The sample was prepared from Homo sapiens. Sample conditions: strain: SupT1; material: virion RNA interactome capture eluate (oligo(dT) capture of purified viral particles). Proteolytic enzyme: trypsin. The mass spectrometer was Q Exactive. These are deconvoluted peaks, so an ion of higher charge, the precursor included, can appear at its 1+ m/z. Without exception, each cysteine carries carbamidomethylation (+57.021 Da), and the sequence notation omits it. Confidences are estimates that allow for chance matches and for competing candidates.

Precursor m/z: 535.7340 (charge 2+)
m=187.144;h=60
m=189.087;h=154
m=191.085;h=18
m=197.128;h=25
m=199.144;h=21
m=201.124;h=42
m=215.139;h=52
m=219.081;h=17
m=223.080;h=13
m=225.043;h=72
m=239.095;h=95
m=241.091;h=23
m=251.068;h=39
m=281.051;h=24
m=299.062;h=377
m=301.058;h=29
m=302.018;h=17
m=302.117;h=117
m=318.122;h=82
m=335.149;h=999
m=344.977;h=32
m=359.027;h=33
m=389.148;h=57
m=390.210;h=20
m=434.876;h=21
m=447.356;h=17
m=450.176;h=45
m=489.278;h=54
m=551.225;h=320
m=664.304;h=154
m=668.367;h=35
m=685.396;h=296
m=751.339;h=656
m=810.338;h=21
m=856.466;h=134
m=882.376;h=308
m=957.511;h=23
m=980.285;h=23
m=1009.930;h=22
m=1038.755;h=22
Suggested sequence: STMSITDCR (99%)
Modifications: only the fixed ones
Chemical formula: C40H71N13O17S2
Calculated mass: 1069.4532 Da
Precursor mass error: +0.2 ppm
Cleavages seen: 6 of 8
Species: Bos taurus
Matched peaks: 187.14 = internal-IT-CO | 189.09 = b2 | 191.09 = internal-MS-CO | 197.13 = internal-IT-H2O | 201.12 = internal-SI | 215.14 = internal-IT | 219.08 = internal-MS | 302.12 = b3-H2O | 318.12 = y2-NH3 | 335.15 = y2 | 389.15 = b4-H2O | 450.18 = y3 | 551.23 = y4 | 664.30 = y5 | 751.34 = y6 | 882.38 = y7